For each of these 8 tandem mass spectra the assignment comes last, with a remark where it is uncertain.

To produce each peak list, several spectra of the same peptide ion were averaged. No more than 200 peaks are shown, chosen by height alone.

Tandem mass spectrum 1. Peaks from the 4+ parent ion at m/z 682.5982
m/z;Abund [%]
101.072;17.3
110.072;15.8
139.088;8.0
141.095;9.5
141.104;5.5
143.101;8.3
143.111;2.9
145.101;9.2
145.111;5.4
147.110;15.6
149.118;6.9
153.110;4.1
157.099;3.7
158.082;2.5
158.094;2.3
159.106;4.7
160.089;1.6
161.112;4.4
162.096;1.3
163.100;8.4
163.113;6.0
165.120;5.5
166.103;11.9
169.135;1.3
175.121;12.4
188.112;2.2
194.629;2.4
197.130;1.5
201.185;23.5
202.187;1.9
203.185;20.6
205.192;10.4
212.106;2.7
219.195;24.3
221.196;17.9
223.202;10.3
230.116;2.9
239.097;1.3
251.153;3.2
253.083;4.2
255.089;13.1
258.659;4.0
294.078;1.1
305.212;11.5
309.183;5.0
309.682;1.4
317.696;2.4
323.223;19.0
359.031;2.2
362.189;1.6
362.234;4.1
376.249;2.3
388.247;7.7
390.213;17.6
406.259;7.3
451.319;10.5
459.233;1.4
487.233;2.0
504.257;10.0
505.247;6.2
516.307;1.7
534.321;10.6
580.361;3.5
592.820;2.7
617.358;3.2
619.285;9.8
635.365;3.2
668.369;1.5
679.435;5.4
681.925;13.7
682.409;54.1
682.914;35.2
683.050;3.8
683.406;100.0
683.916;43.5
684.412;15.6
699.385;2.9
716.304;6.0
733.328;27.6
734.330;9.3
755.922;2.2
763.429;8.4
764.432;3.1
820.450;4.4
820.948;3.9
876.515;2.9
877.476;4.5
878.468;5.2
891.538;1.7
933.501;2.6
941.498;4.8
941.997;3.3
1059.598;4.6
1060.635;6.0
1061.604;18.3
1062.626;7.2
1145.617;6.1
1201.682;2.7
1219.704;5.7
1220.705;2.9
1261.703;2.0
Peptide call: (+304.21)-TQTQLQQQHLENQINN(+0.98)NSQR, probability 0.70; (+304.21)-TQTQLQQQHLENQINNN(+0.98)SQR, probability 0.30
Positional isomers that this scan does not fully resolve.
From protein: Uncharacterized protein YhhA (yhhA, P0ADX7)
Fragment matches under the best match: 101.072 -> Imm-Q, 110.072 -> Imm-H, 158.094 -> y1-NH3, 175.121 -> y1, 305.212 -> cleaved tag, 390.213 -> y3, 406.259 -> b1, 487.233 -> y4-NH3, 504.257 -> y4, 516.307 -> b2-H2O, 534.321 -> b2, 617.358 -> b3-H2O, 619.285 -> y5, 635.365 -> b3, 699.385 -> b9++, 716.304 -> y6-NH3, 733.328 -> y6, 734.330 -> y6 M+1, 755.922 -> b10++, 763.429 -> b4, 764.432 -> b4 M+1, 820.450 -> b11++, 820.948 -> b11++ M+1, 876.515 -> b5, 877.476 -> b12++, 941.498 -> b13++, 941.997 -> b13++ M+1

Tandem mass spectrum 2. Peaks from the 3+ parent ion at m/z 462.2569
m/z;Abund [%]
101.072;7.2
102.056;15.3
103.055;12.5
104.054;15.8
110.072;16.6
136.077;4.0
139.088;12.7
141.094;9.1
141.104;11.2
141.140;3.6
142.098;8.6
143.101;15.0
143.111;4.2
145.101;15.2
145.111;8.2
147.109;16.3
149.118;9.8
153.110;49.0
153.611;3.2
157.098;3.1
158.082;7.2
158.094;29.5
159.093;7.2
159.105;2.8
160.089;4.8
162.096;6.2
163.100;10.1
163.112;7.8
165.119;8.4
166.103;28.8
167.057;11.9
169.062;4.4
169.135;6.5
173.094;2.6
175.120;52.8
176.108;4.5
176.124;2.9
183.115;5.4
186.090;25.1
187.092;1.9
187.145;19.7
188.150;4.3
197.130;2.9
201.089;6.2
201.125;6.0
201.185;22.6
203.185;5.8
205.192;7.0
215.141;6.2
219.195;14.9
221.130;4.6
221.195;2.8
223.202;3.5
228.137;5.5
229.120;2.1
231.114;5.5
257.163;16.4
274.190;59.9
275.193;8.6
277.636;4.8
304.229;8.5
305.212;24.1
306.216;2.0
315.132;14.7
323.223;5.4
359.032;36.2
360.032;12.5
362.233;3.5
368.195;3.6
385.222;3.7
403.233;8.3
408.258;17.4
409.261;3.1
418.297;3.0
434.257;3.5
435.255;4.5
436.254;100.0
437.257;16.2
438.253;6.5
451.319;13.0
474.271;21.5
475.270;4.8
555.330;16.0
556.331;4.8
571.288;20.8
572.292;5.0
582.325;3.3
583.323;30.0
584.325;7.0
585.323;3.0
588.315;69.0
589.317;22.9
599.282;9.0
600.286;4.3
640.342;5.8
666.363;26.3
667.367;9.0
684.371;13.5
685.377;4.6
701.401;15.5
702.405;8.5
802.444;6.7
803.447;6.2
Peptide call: (+304.21)-MFTINAEVR, probability 0.99
Share of listed intensity explained: 60% | From protein: Large ribosomal subunit protein bL25 (rplY, P68919) | Residues the ladder does not order: none
Fragment matches: 102.056 -> Imm-E, 104.054 -> Imm-M, 158.094 -> y1-NH3, 173.094 -> internal-AE-CO, 175.120 -> y1, 176.124 -> y1 M+1, 186.090 -> internal-NA, 187.092 -> internal-NA M+1, 187.145 -> internal-TI-CO, 188.150 -> internal-TI-CO M+1, 197.130 -> internal-TI-H2O, 201.089 -> internal-AE, 201.125 -> internal-EV-CO, 215.141 -> internal-TI, 228.137 -> internal-IN, 229.120 -> internal-EV, 257.163 -> y2-NH3, 274.190 -> y2, 275.193 -> y2 M+1, 305.212 -> cleaved tag, 306.216 -> cleaved tag M+1, 315.132 -> internal-NAE, 385.222 -> y3-H2O, 403.233 -> y3, 408.258 -> a1, 409.261 -> a1 M+1, 436.254 -> b1, 437.257 -> b1 M+1, 438.253 -> b1 M+2, 474.271 -> y4, 475.270 -> y4 M+1, 555.330 -> a2, 556.331 -> a2 M+1, 571.288 -> y5-NH3, 572.292 -> y5-NH3 M+1, 583.323 -> b2, 584.325 -> b2 M+1, 585.323 -> b2 M+2, 588.315 -> y5, 589.317 -> y5 M+1, 666.363 -> b3-H2O, 667.367 -> b3-H2O M+1, 684.371 -> b3, 685.377 -> b3 M+1, 701.401 -> y6, 702.405 -> y6 M+1, 802.444 -> y7, 803.447 -> y7 M+1

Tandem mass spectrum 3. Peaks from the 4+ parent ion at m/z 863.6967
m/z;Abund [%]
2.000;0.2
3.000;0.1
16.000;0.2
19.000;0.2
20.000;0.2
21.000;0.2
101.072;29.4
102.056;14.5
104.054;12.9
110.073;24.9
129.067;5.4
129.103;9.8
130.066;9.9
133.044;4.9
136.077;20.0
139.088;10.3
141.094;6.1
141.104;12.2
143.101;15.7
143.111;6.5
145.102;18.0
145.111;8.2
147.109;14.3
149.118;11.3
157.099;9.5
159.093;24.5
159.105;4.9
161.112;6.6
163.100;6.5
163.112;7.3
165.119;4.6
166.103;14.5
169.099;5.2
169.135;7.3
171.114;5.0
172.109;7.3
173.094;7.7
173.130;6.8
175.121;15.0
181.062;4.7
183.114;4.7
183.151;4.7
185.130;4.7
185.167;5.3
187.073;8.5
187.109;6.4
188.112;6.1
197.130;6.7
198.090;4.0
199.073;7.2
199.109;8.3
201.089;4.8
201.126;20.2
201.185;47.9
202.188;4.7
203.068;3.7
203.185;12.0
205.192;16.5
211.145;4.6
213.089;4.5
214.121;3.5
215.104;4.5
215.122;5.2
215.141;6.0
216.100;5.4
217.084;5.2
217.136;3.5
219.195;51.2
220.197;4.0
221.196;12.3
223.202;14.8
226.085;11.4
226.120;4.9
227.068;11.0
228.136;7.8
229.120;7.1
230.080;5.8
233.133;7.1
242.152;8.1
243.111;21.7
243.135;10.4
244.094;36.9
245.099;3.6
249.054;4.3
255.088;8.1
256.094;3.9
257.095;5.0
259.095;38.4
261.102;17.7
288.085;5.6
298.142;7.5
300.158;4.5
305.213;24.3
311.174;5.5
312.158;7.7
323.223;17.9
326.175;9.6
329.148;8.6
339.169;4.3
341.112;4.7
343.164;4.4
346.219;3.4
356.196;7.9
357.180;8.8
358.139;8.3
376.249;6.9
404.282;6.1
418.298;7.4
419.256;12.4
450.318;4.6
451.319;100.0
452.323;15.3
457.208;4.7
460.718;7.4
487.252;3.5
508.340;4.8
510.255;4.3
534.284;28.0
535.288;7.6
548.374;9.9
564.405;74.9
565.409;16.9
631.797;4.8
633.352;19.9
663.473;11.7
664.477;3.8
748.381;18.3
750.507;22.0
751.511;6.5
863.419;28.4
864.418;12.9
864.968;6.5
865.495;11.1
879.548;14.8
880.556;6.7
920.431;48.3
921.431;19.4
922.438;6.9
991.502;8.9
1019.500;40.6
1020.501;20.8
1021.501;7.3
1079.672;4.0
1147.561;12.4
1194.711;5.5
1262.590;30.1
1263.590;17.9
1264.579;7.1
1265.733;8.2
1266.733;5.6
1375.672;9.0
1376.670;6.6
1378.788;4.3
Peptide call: (+304.21)-NDVDDGVQDIQNDVNQLADSLESVLK(+304.21), probability 0.99
Share of listed intensity explained: 42% | From protein: Uncharacterized protein YgaM (ygaM, P0ADQ7) | Residues the ladder does not order: D5-G6, Q11-L17, A18-D19, S20-L21
Fragment matches: 101.072 -> Imm-Q, 102.056 -> Imm-E, 288.085 -> internal-DDG, 300.158 -> internal-LAD, 305.213 -> cleaved tag, 329.148 -> internal-NDV, 343.164 -> internal-VQD, 356.196 -> internal-IQN, 357.180 -> internal-QDI, 358.139 -> internal-QND, 419.256 -> b1, 451.319 -> y1, 452.323 -> y1 M+1, 457.208 -> internal-QNDV, 534.284 -> b2, 535.288 -> b2 M+1, 564.405 -> y2, 565.409 -> y2 M+1, 633.352 -> b3, 663.473 -> y3, 664.477 -> y3 M+1, 748.381 -> b4, 750.507 -> y4, 751.511 -> y4 M+1, 879.548 -> y5, 880.556 -> y5 M+1, 920.431 -> b6, 921.431 -> b6 M+1, 922.438 -> b6 M+2, 991.502 -> a7, 1019.500 -> b7, 1020.501 -> b7 M+1, 1021.501 -> b7 M+2, 1079.672 -> y7, 1147.561 -> b8, 1262.590 -> b9, 1263.590 -> b9 M+1, 1264.579 -> b9 M+2, 1265.733 -> y9, 1266.733 -> y9 M+1, 1375.672 -> b10, 1376.670 -> b10 M+1

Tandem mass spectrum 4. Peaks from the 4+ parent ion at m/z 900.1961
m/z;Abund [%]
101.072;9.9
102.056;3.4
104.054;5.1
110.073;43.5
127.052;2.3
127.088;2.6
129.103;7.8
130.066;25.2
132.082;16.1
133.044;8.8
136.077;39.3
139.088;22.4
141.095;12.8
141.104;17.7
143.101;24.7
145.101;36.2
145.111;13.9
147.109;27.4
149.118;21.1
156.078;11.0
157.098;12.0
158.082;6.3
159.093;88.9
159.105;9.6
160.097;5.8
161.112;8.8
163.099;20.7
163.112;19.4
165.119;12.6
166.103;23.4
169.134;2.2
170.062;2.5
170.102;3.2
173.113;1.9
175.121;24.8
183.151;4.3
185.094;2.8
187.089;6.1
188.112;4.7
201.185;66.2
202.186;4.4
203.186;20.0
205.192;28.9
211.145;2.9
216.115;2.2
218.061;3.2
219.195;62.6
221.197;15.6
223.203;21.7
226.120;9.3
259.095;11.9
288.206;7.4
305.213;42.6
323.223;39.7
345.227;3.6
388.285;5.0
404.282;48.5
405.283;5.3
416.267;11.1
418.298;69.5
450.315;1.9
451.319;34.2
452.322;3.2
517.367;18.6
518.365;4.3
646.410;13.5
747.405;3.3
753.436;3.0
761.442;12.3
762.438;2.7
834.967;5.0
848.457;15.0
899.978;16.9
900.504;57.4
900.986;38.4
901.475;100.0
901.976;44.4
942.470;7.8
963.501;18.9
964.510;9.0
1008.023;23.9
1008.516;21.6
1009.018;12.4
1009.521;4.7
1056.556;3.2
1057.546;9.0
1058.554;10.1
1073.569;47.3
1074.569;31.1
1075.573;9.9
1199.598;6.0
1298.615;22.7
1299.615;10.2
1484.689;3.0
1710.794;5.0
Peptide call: (+304.21)-VIEN(+0.98)SDYN(+0.98)GWVGC(+57.02)EYK(+304.21)PQTTTEAGLR, probability 0.99
Share of listed intensity explained: 35% | From protein: Hydroxypyruvate isomerase (hyi, P30147) | Residues the ladder does not order: Y7-G9, G12-E14, P17-T19, T20-E22
Fragment matches: 101.072 -> Imm-Q, 102.056 -> Imm-E, 133.044 -> Imm-C(cam), 136.077 -> Imm-Y, 159.093 -> Imm-W, 160.097 -> Imm-W M+1, 173.113 -> y3++, 175.121 -> y1, 288.206 -> y2, 305.213 -> cleaved tag, 345.227 -> y3, 404.282 -> b1, 405.283 -> b1 M+1, 416.267 -> y4, 517.367 -> b2, 518.365 -> b2 M+1, 646.410 -> b3, 747.405 -> y7, 753.436 -> y11++, 761.442 -> b4, 762.438 -> b4 M+1, 834.967 -> y12++, 848.457 -> b5, 963.501 -> b6, 964.510 -> b6 M+1, 1008.023 -> y15++, 1008.516 -> y15++ M+1, 1009.018 -> y15++ M+2, 1009.521 -> y15++ M+3, 1056.556 -> y10-NH3, 1057.546 -> y16++, 1073.569 -> y10, 1074.569 -> y10 M+1, 1075.573 -> y10 M+2, 1298.615 -> b9, 1299.615 -> b9 M+1, 1484.689 -> b10

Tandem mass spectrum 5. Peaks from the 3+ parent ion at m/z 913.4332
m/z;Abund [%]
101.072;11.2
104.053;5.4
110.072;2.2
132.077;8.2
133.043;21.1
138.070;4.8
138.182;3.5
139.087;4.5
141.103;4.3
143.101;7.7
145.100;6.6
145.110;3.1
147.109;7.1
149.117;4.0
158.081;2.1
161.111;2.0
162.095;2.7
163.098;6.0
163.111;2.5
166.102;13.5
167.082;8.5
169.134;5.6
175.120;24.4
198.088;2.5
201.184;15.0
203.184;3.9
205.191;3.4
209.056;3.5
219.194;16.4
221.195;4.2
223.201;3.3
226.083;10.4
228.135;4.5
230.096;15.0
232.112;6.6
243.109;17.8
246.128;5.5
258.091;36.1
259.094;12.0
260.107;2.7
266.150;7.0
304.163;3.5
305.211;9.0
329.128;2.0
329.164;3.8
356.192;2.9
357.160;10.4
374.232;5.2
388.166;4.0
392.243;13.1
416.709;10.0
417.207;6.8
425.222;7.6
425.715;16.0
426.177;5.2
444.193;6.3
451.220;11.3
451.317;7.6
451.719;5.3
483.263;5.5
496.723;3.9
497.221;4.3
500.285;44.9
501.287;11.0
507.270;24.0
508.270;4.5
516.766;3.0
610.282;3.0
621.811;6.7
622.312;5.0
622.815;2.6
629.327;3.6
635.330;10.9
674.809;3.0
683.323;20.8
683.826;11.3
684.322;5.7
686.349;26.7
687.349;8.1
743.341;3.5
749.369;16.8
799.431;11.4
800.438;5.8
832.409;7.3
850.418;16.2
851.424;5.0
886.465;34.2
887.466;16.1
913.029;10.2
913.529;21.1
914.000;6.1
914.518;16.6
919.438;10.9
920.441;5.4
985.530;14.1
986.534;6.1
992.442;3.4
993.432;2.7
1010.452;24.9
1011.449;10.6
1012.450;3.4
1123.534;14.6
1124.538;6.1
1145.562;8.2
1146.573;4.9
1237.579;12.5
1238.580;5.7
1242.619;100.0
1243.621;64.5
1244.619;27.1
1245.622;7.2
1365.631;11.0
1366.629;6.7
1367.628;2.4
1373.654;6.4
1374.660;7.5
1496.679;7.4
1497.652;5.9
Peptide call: (+304.21)-SN(+0.98)QNTC(+57.02)INQMPC(+57.02)VSLGEPVER, probability 0.99
Share of listed intensity explained: 68% | From protein: DNA-directed RNA polymerase subunit beta (rpoB, P0A8V2) | Residues the ladder does not order: P18-V19
Fragment matches: 101.072 -> Imm-Q, 104.053 -> Imm-M, 133.043 -> Imm-C(cam), 175.120 -> y1, 228.135 -> internal-IN, 230.096 -> internal-PC(+57.02)-CO, 232.112 -> internal-QM-CO, 243.109 -> internal-QN, 258.091 -> internal-PC(+57.02), 259.094 -> internal-PC(+57.02) M+1, 260.107 -> internal-QM, 304.163 -> y2, 305.211 -> cleaved tag, 356.192 -> internal-INQ, 357.160 -> internal-QMP, 388.166 -> internal-C(+57.02)IN, 392.243 -> b1, 444.193 -> internal-PC(+57.02)VS, 483.263 -> y4-NH3, 500.285 -> y4, 501.287 -> y4 M+1, 507.270 -> b2, 508.270 -> b2 M+1, 621.811 -> y11++, 622.312 -> y11++ M+1, 622.815 -> y11++ M+2, 629.327 -> y5, 635.330 -> b3, 686.349 -> y6, 687.349 -> y6 M+1, 749.369 -> b4, 799.431 -> y7, 800.438 -> y7 M+1, 832.409 -> b5-H2O, 850.418 -> b5, 851.424 -> b5 M+1, 886.465 -> y8, 887.466 -> y8 M+1, 985.530 -> y9, 986.534 -> y9 M+1, 992.442 -> b6-H2O, 993.432 -> b6-NH3, 1010.452 -> b6, 1011.449 -> b6 M+1, 1012.450 -> b6 M+2, 1123.534 -> b7, 1124.538 -> b7 M+1, 1145.562 -> y10, 1146.573 -> y10 M+1, 1237.579 -> b8, 1238.580 -> b8 M+1, 1242.619 -> y11, 1243.621 -> y11 M+1, 1244.619 -> y11 M+2, 1245.622 -> y11 M+3, 1365.631 -> b9, 1366.629 -> b9 M+1, 1367.628 -> b9 M+2, 1373.654 -> y12, 1374.660 -> y12 M+1, 1496.679 -> b10

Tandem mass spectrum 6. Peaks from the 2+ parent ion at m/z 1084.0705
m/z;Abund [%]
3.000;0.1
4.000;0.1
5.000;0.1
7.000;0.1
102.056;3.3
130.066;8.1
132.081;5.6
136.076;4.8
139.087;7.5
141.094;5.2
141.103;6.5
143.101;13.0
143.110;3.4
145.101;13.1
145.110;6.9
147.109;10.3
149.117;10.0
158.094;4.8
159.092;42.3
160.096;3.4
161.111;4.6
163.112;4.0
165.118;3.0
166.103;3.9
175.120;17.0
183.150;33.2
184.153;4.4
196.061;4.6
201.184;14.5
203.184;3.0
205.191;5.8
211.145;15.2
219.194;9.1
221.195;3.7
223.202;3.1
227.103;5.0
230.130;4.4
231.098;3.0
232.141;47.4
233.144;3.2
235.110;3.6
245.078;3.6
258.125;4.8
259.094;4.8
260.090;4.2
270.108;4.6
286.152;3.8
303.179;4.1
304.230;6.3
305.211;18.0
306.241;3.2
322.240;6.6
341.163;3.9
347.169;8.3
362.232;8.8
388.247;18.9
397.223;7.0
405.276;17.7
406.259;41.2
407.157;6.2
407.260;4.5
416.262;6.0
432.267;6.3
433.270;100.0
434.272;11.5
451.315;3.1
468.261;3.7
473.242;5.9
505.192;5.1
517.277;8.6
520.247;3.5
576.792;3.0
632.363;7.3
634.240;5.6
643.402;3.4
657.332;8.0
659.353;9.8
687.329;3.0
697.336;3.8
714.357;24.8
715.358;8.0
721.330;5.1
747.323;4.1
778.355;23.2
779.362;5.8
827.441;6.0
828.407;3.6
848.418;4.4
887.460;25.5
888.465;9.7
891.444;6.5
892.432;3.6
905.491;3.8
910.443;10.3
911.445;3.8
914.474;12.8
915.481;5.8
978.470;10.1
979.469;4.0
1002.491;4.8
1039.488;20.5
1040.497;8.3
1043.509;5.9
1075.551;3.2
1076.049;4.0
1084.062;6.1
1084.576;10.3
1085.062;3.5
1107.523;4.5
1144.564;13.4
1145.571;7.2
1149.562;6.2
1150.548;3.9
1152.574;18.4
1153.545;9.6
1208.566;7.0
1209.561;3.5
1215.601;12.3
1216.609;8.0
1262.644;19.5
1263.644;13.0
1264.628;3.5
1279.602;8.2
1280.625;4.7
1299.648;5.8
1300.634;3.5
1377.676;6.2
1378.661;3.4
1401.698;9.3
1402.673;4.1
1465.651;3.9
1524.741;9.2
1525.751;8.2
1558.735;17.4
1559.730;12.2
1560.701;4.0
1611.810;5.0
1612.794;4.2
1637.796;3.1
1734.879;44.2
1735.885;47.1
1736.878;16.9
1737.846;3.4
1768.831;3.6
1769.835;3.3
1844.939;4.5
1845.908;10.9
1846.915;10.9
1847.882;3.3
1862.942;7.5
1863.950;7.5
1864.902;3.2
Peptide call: (+304.21)-QPIFDLFDVENEIQR, probability 0.99
Share of listed intensity explained: 33% | From protein: Ribonuclease G (rng, P0A9J0) | Residues the ladder does not order: P2-I3, V9-E10, N11-E12
Fragment matches: 102.056 -> Imm-E, 158.094 -> y1-NH3, 175.120 -> y1, 286.152 -> y2-NH3, 303.179 -> y2, 305.211 -> cleaved tag, 405.276 -> a1, 416.262 -> y3, 433.270 -> b1, 434.272 -> b1 M+1, 473.242 -> internal-PIFD, 643.402 -> b3, 659.353 -> y5, 887.460 -> y7, 888.465 -> y7 M+1, 1002.491 -> y8, 1075.551 -> p-NH3++, 1076.049 -> p-NH3++ M+1, 1084.062 -> p++, 1084.576 -> p++ M+1, 1085.062 -> p++ M+2, 1149.562 -> y9, 1150.548 -> y9 M+1, 1262.644 -> y10, 1263.644 -> y10 M+1, 1264.628 -> y10 M+2, 1377.676 -> y11, 1378.661 -> y11 M+1, 1524.741 -> y12, 1525.751 -> y12 M+1, 1734.879 -> y14, 1735.885 -> y14 M+1, 1736.878 -> y14 M+2

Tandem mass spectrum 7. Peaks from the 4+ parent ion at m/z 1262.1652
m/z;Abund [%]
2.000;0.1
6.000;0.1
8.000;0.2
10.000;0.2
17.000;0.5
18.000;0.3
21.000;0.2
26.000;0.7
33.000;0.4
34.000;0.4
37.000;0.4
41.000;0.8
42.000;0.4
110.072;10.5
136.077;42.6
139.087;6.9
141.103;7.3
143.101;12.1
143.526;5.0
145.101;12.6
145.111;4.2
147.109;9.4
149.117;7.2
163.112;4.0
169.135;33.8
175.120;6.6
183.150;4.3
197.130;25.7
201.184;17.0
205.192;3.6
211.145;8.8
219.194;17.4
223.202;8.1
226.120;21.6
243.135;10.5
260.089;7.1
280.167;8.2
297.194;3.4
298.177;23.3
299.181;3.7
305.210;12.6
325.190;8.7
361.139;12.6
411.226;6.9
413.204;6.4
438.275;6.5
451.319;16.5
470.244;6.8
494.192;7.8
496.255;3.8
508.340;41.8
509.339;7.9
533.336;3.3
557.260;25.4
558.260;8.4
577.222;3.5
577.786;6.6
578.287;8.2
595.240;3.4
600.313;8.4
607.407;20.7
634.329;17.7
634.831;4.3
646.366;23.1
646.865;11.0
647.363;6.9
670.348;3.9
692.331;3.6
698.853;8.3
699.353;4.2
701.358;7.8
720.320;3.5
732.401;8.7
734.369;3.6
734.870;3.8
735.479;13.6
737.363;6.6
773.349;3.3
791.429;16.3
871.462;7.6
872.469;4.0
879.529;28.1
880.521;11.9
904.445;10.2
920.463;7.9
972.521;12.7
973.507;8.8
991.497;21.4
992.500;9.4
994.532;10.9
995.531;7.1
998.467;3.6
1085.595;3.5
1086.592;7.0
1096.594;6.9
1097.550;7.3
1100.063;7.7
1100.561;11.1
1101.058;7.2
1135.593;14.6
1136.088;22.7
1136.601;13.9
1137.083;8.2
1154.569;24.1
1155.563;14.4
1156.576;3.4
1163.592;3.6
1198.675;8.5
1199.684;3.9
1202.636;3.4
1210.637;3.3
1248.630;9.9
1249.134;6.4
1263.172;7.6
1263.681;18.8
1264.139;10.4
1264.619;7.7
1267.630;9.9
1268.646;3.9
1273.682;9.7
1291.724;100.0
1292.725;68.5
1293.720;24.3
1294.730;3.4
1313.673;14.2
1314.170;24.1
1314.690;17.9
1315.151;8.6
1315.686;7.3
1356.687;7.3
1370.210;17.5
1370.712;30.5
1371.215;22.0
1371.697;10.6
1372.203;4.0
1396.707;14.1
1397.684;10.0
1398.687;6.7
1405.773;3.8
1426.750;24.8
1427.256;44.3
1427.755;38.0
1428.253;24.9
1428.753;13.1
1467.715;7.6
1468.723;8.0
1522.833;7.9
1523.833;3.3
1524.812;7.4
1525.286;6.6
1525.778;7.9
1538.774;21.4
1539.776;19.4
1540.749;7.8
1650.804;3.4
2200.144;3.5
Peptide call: (+304.21)-QVSGDEAYLEAAPLAELHAPAGMILPVTSGDYAIPVTNGSGAVGK(+304.21), probability 0.90
Share of listed intensity explained: 51% | From protein: Outer membrane protein assembly factor BamC (bamC, P0A903) | Residues the ladder does not order: Q1-D5, P13-H18, P20-M23, P26-V27, T28-N38, G39-S40, G41-A42
Fragment matches: 110.072 -> Imm-H, 136.077 -> Imm-Y, 226.120 -> internal-PAG, 260.089 -> internal-SGD, 280.167 -> internal-PVT-H2O, 298.177 -> internal-PVT, 299.181 -> internal-PVT M+1, 305.210 -> cleaved tag, 361.139 -> internal-TSGD, 411.226 -> internal-PLAE, 451.319 -> y1, 470.244 -> internal-PAGMI, 508.340 -> y2, 509.339 -> y2 M+1, 557.260 -> internal-PVTSGD, 558.260 -> internal-PVTSGD M+1, 607.407 -> y3, 735.479 -> y5, 791.429 -> b5, 879.529 -> y7, 880.521 -> y7 M+1, 920.463 -> b6, 973.507 -> b7-H2O, 991.497 -> b7, 992.500 -> b7 M+1, 1100.063 -> b18++, 1100.561 -> b18++ M+1, 1101.058 -> b18++ M+2, 1135.593 -> b19++, 1136.088 -> b19++ M+1, 1136.601 -> b19++ M+2, 1137.083 -> b19++ M+3, 1154.569 -> b8, 1155.563 -> b8 M+1, 1156.576 -> b8 M+2, 1210.637 -> y22++, 1267.630 -> b9, 1268.646 -> b9 M+1, 1273.682 -> y11-NH3, 1313.673 -> b23++, 1314.170 -> b23++ M+1, 1314.690 -> b23++ M+2, 1370.210 -> b24++, 1370.712 -> b24++ M+1, 1371.215 -> b24++ M+2, 1371.697 -> b24++ M+3, 1396.707 -> b10, 1426.750 -> b25++, 1427.256 -> b25++ M+1, 1427.755 -> b25++ M+2, 1428.253 -> b25++ M+3, 1467.715 -> b11, 1468.723 -> b11 M+1, 1524.812 -> b27++, 1538.774 -> b12, 1539.776 -> b12 M+1

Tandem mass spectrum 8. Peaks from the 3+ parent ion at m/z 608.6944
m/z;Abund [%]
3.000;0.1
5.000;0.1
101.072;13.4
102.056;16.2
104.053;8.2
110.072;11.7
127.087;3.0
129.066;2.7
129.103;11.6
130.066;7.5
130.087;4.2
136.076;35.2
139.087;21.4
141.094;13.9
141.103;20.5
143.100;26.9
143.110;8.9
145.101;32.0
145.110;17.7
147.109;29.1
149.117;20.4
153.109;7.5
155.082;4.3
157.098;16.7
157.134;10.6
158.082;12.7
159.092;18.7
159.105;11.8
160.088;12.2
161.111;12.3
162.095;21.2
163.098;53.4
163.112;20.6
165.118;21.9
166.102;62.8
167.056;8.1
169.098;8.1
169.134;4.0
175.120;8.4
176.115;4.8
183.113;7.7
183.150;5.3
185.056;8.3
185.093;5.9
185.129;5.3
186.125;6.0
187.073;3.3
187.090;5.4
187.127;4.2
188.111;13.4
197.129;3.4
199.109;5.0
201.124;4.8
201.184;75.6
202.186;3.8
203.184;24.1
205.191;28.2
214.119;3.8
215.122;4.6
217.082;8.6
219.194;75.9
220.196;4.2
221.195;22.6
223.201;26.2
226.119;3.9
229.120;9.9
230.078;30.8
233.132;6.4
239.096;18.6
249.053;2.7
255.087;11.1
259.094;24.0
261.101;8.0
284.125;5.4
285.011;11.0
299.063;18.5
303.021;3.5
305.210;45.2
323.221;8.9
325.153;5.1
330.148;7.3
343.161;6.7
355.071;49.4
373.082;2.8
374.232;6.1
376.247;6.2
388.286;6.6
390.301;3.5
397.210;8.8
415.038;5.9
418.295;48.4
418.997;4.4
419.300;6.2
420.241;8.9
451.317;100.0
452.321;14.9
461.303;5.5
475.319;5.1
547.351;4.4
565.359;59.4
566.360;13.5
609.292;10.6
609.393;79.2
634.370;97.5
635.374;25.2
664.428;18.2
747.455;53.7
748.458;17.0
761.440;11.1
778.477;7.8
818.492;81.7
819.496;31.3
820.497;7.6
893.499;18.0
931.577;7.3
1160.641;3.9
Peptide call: (+304.21)-LTDLAIN(+0.98)NVNK(+304.21), probability 0.95; (+304.21)-LTDLAINN(+0.98)VNK(+304.21), probability 0.05
Positional isomers that this scan does not fully resolve.
Share of listed intensity explained: 34% | From protein: Protein YciF (yciF, P21362) | Residues the ladder does not order: T2-D3
Fragment matches under the best match: 305.210 -> cleaved tag, 343.161 -> internal-IN(+0.98)N, 390.301 -> a1, 418.295 -> b1, 419.300 -> b1 M+1, 451.317 -> y1, 452.321 -> y1 M+1, 547.351 -> y2-H2O, 565.359 -> y2, 566.360 -> y2 M+1, 634.370 -> b3, 635.374 -> b3 M+1, 664.428 -> y3, 747.455 -> b4, 748.458 -> b4 M+1, 761.440 -> y4-NH3, 778.477 -> y4, 818.492 -> b5, 819.496 -> b5 M+1, 820.497 -> b5 M+2, 893.499 -> y5, 931.577 -> b6, 1160.641 -> b8

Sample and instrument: The sample analysed here came from Escherichia coli. Fragmentation: HCD.